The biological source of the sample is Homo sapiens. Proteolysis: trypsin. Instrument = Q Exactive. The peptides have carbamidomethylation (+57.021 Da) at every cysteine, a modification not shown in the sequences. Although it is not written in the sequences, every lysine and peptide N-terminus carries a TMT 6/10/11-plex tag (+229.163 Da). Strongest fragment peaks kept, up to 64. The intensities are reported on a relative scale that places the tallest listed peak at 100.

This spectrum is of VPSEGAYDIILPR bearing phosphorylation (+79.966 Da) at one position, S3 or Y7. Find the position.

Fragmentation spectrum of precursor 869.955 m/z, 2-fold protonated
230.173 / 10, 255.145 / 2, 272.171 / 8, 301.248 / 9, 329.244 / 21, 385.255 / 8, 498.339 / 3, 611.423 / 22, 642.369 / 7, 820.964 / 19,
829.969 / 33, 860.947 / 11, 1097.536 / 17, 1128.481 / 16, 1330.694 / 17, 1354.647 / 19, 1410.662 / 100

b4 at 642.369 and y9 at 1097.536: consistent with Y7, not with S3. VPSEGAY(+79.97)DIILPR, modified at Y7.

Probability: 99%
What each peak is:
255.15 y2-NH3
272.17 y2
385.26 y3
498.34 y4
611.42 y5
642.37 b4
820.96 parent-H3PO4 2+
860.95 parent-H2O 2+
1097.54 y9
1128.48 b8
1354.65 b10
1410.66 y12